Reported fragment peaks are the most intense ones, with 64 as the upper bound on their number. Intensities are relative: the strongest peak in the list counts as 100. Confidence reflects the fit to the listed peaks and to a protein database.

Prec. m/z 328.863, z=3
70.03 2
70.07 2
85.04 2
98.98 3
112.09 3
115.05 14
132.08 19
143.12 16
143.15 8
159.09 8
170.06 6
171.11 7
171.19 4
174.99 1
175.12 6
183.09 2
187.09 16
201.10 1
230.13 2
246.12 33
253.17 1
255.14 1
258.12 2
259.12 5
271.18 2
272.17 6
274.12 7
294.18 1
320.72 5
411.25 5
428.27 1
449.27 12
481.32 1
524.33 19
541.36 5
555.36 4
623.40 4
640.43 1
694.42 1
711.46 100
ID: SWAVLRPR
Confidence: confident
Monoisotopic mass: 983.5665 Da
Cleavages seen: 7 of 7
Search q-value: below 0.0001
Precursor neutral mass: 983.567 Da
Order not shown by the fragments: none
Assignments: immonium P 70.07; immonium R-NH3 112.09; int AV-CO 143.12; immonium W 159.09; int AV 171.11; y1 175.12; int WA-CO 230.13; a2 246.12; y2-NH3 255.14; int WA 258.12; y4++ 271.18; y2 272.17; b2 274.12; y5++ 320.72; y3-NH3 411.25; y3 428.27; y7++ 449.27; y4-NH3 524.33; y4 541.36; y5-NH3 623.40; y5 640.43; y6 711.46

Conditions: The material is from Sordaria macrospora. Experimental condition: strain: R19027 (wild type); genotype: wild type; genome: PRJNA391581; material: mycelium; time: 7 days; medium: BMM liquid medium; method: trypsin digestion, pH 8. Proteins were cut into peptides with trypsin.